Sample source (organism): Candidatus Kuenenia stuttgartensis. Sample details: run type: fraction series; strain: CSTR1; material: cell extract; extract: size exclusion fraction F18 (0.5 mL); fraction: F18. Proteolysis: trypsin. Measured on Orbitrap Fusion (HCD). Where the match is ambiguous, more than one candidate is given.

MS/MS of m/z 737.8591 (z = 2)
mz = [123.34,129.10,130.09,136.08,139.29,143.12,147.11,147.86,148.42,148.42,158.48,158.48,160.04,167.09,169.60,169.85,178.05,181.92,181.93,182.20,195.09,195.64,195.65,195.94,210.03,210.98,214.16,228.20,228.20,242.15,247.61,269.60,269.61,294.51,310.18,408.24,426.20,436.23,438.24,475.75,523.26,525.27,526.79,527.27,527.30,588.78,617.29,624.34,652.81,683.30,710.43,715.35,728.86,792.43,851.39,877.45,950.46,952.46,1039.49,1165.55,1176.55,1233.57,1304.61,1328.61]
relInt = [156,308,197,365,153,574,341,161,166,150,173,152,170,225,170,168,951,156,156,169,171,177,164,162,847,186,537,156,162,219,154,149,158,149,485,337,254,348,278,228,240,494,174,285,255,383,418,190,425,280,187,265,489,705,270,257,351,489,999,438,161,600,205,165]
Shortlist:
  (+57.02)-LAGHSC(+57.02)PAVSGAYK, probability 75%
  another sequence or form, probability 25%
Measured neutral mass: 1473.704 Da
Peak labels:
- y1+, 147.11
- y2+, 310.18
- y4+, 438.24
- y5+, 525.27
- y6+, 624.34
- y8+, 792.43
- y9+, 952.46
- y10+, 1039.49
- y11+, 1176.55
- y11++, 588.78
- y12+, 1233.57
- y12++, 617.29
- y13+, 1304.61
- y13++, 652.81
- b2+, 242.15
- b4+, 436.23
- b5+, 523.26
- b6+, 683.30
- b8+, 851.39
- b8++, 426.20
- b9+, 950.46
- b12+, 1165.55
- b13+, 1328.61
- y1-H2O+, 129.10
- y1-NH3+, 130.09
- a1+, 143.12
- a2+, 214.16
- a4+, 408.24
- p-H2O++, 728.86
- int. GH-CO, 167.09
- int. GH, 195.09
- immonium Y, 136.08